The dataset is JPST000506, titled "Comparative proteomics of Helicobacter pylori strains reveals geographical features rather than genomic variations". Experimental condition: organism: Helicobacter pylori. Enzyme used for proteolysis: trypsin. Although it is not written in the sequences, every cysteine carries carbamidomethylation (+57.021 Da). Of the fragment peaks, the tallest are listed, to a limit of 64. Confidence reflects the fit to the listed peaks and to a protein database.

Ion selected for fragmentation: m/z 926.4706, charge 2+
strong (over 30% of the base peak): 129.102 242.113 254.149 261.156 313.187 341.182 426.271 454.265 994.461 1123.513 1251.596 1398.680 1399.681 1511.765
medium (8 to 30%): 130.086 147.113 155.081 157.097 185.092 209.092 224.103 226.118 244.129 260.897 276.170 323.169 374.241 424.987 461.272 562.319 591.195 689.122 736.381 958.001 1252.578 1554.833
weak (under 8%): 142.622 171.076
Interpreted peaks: 129.102 [y1-H2O], 130.086 [y1-NH3], 147.113 [y1], 155.081 [internal-PG], 157.097 [a2], 185.092 [b2], 224.103 [b3-H2O], 242.113 [b3], 244.129 [y2-NH3], 254.149 [internal-PGV], 261.156 [y2], 276.170 [internal-FK], 313.187 [a4], 323.169 [b4-H2O], 341.182 [b4], 374.241 [y3], 426.271 [a5], 454.265 [b5], 461.272 [y4], 562.319 [y5], 736.381 [y7], 994.461 [y9], 1123.513 [y10], 1251.596 [y11], 1398.680 [y12], 1399.681 [y12 iso1], 1511.765 [y13]
Best hit: SPGVIFKEEESSTSLNK [confident, 99%]
Mods: none; Formula: C80H130N20O30; Calculated monoisotopic mass: 1850.9262 Da; Precursor error: +0.3 ppm; Share of listed intensity explained: 89%; Backbone bonds with an ion: 13 of 16; Protein: Bifunctional DNA-directed RNA polymerase subunit beta-beta' (rpoBC, O25806); Position in protein: 155-171; Measured neutral mass: 1850.927 Da; Order taken from the database: S1-P2